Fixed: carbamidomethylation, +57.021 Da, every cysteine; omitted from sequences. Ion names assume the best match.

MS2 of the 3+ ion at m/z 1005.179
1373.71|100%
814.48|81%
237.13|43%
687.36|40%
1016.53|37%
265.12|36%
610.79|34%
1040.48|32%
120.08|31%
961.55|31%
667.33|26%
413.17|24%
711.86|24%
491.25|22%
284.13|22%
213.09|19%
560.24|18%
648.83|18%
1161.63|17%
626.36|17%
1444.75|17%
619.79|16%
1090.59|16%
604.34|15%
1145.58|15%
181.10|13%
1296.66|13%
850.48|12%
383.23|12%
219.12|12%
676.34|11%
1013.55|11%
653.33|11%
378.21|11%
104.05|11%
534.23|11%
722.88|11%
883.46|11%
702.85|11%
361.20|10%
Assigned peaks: {"imm. M": 104.05, "imm. F": 120.08, "int(PD)": 213.09, "int(AF)": 219.12, "a2": 237.13, "b2": 265.12, "int(APD)": 284.13, "b3": 378.21, "int(PTIA)": 383.23, "int(PDAE)": 413.17, "y4": 491.25, "int(KEEM[Oxidation])": 534.23, "int(PDAEF)": 560.24, "y5": 604.34, "b10-H2O++": 610.79, "b10++": 619.79, "b11-H2O++": 667.33, "b11++": 676.34, "y12++": 687.36, "b12-H2O++": 702.85, "b12++": 711.86, "y13++": 722.88, "y7": 814.48, "y8": 961.55, "b8": 1040.48, "y9": 1090.59, "y10": 1161.63, "y12": 1373.71, "y13": 1444.75}
Suggested sequence: TYLEKEEM[Oxidation]PTIAFAPDAEFPIINTEK
Reliability: 99%
Modified residues: oxidation on M8; Share of listed intensity explained: 82%; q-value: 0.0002; Measured neutral mass: 3012.515 Da; Order not fixed by the main ion series: T1-Y2, E4-M8, P9-T10, P15-D16, P20-I21, N23-K26

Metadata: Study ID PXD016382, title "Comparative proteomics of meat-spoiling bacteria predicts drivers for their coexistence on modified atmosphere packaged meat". The sample: material: bacterial cells; medium: meat simulation medium; time: exponential growth phase. The peptides come from proteins digested with trypsin. Instrument: Q Exactive HF-X; fragmentation: HCD.